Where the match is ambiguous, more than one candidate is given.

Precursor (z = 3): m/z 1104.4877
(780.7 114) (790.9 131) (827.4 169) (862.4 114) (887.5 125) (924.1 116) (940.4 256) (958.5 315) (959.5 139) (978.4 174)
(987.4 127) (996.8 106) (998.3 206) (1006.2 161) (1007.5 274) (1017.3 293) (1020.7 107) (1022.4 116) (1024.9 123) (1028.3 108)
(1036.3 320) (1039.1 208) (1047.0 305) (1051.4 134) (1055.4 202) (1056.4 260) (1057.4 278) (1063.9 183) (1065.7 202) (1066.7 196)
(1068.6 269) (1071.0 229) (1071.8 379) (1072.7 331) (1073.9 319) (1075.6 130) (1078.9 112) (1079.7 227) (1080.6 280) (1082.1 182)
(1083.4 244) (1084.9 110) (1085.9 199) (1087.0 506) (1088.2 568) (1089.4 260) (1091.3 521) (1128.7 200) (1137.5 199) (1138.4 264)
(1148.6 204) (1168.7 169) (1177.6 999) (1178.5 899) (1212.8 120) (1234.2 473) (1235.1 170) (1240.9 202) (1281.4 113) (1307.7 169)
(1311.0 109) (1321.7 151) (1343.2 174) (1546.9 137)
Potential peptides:
* TPDSLIAFIPGQPS(ph)PIPEVSEES(ph)EEEEPK	75%
* TPDSLIAFIPGQPS(ph)PIPEVS(ph)EESEEEEPK	15%
Too few site-determining ions to place the modification firmly.
Protein match: 480-kDa ankyrinG (Ank3, W6PPR4)
Measured neutral mass: 3310.441 Da
Peak annotations (first sequence): 1056.4 (y8+), 1036.3 (y17++), 1177.6 (y20++ +PGQ), 1234.2 (y21++ +I), 1307.7 (y22++ +F), 1343.2 (y23++ +A), 958.5 (b9+), 1020.7 (b19++), 1063.9 (b20++ +S), 827.4 (b8-H2O+), 1079.7 (b21-H3PO4++), 1128.7 (b21++ or y20-H3PO4++), 1071.8 (p-H3PO4+++), 959.5 (b9+ iso1)

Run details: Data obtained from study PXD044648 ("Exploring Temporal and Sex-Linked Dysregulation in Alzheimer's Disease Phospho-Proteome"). The sample under study is from Mus musculus. Enzyme: trypsin. Instrument: LTQ Orbitrap Elite; fragmentation: CID. Fragment m/z values are accurate only to about 0.5.